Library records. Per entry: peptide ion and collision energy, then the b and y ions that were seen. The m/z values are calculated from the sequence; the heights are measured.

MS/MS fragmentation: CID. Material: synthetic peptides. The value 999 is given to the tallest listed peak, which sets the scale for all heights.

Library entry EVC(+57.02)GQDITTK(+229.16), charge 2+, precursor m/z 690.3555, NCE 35
376.276[380] = y1
389.149[40] = b3
446.170[20] = b4
467.774[20] = y6^2+
477.323[380] = y2
496.285[20] = y7^2+
574.229[180] = b5
576.300[709] = y8^2+
578.371[999] = y3
625.834[40] = y9^2+
802.340[240] = b7
806.482[320] = y5
903.388[90] = b8
934.541[40] = y6
991.562[130] = y7
1004.435[90] = b9
1151.593[30] = y8

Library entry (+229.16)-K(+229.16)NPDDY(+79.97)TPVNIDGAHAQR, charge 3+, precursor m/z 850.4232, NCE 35
294.218[30] = b1^2+
303.178[30] = y2
351.239[170] = b2^2+
374.215[50] = y3
399.766[20] = b3^2+
457.279[699] = b4^2+
491.247[50] = y9^2+
511.274[100] = y4
514.792[869] = b5^2+
540.781[20] = y10^2+
582.311[40] = y5
587.428[120] = b1
589.307[150] = y11^2+
636.307[180] = b6^2+
639.332[989] = y6
686.831[350] = b7^2+
701.471[190] = b2
735.358[90] = b8^2+
754.359[300] = y7
761.346[30] = y13^2+
784.892[430] = b9^2+
798.524[60] = b3
841.913[90] = b10^2+
867.443[150] = y8
876.373[20] = y15^2+
898.455[210] = b11^2+
913.551[110] = b4
924.899[60] = y16^2+
955.969[999] = b12^2+
981.486[360] = y9
984.479[50] = b13^2+
1019.998[100] = b14^2+
1028.578[120] = b5
1080.554[70] = y10
1088.527[90] = b15^2+
1124.046[50] = b16^2+
1177.607[480] = y11
1188.075[60] = b17^2+
1271.607[30] = b6
1278.655[50] = y12
1372.655[90] = b7
1521.685[130] = y13
1568.776[10] = b9
1636.712[70] = y14
1751.739[10] = y15
1848.791[20] = y16

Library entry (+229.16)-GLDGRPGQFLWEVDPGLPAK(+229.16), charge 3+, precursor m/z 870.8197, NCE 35
376.276[70] = y1
515.303[140] = b3
544.366[170] = y3
579.317[10] = b9^2+
635.859[20] = b10^2+
657.450[20] = y4
714.471[20] = y5
728.425[40] = b5
793.420[90] = b12^2+
811.524[450] = y6
842.954[190] = b13^2+
900.468[999] = b14^2+
926.551[30] = y7
977.505[40] = b16^2+
1020.067[20] = y16^2+
1025.619[20] = y8
1034.047[120] = b17^2+
1048.578[160] = y17^2+
1106.092[10] = y18^2+
1118.092[30] = b19^2+
1154.662[10] = y9
1270.711[10] = b10
1799.928[20] = b14